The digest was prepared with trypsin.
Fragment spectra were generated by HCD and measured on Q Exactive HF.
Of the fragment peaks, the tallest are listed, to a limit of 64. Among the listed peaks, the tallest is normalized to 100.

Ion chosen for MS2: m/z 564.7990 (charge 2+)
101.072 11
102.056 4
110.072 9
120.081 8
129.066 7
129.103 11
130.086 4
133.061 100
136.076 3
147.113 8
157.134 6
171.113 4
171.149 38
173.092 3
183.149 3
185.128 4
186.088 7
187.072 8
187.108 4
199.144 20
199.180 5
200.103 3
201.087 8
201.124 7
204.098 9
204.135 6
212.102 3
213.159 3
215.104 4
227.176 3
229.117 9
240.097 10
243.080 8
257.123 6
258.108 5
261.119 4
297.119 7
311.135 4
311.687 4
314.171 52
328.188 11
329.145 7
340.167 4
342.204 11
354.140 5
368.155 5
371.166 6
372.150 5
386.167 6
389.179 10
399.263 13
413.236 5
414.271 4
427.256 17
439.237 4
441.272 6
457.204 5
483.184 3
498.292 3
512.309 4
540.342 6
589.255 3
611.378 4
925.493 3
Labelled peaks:
133.061: y1
204.098: y2
261.119: y3
389.179: y4
589.255: y6
199.144: b2
314.171: b3
427.256: b4
540.342: b5
611.378: b6
925.493: b9
186.088: y2-18
187.072: y2-17
371.166: y4-18
372.150: y4-17
171.149: a2
399.263: a4
129.066: GA internal
157.134: IA-28 internal
173.092: AE-28 internal
185.128: IA internal
187.108: VD-28 internal
199.180: LI-28 internal
201.087: AE internal
201.124: DL-28 internal
215.104: VD internal
227.176: LI internal
229.117: DL internal
240.097: EQ-18 internal
257.123: QGA internal
258.108: EQ internal
311.135: AEQ-18 internal
328.188: VDL internal
329.145: AEQ internal
342.204: DLI internal
386.167: AEQG internal
441.272: VDLI internal
101.072: Q immonium
102.056: E immonium
Possible sequences: {"VVDLIAEQGAN": "99%"}
PTMs: none
Theoretical neutral mass: 1127.5823 Da
Error: +1.1 ppm
Matched intensity: 78%